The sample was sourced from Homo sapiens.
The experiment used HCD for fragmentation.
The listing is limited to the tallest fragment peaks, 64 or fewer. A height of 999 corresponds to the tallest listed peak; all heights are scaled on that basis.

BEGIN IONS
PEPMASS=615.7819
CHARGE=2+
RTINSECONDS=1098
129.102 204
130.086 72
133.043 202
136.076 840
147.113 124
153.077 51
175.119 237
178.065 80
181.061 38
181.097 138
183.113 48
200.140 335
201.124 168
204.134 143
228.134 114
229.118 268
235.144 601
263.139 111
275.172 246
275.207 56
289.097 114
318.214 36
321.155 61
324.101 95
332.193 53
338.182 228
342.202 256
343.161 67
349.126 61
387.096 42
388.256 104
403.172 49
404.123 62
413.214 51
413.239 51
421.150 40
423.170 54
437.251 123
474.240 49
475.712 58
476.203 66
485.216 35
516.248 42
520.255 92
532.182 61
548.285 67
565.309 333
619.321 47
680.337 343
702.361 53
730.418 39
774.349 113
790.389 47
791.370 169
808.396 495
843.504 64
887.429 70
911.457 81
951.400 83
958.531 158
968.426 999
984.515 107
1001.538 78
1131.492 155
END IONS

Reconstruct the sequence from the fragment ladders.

The precursor's neutral mass is 1229.549 Da, given m/z 615.7819 and charge 2+.

The y ions, taken from the C-terminus, build up from water plus a proton (19.018):
y1 175.119: +156.101 = R
y2 338.182: +163.063 = Y
y3 437.251: +99.069 = V
y4 565.309: +128.058 = Q
y5 680.337: +115.028 = D
y6 808.396: +128.059 = Q
y7 968.426: +160.030 = C(+57.02)
y8 1131.492: +163.066 = Y
Gap from the last y ion to MH+: 99.06 = V

Reading from the N-terminal end, the b series starts at a proton (1.007):
b2 263.139: +262.132 = a mass that would fit V + Y
b3 423.170: +160.031 = C(+57.02)

With a calculated mass of 1229.550 Da, VYC[+57.0215]QDQVYR is the matched peptide.

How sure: high
Fragment ions:
133.043: immonium C(cam)
136.076: immonium Y
175.119: y1
200.140: internal QV-CO
228.134: internal QV
235.144: a2
263.139: b2
289.097: internal C[+57.0215]Q
321.155: y2-NH3
324.101: internal YC[+57.0215]
338.182: y2
343.161: internal DQV
404.123: internal C[+57.0215]QD
423.170: b3
437.251: y3
475.712: y7-H2O++
476.203: y7-NH3++
532.182: internal C[+57.0215]QDQ
548.285: y4-NH3
565.309: y4
680.337: y5
790.389: y6-H2O
791.370: y6-NH3
808.396: y6
951.400: y7-NH3
968.426: y7
1131.492: y8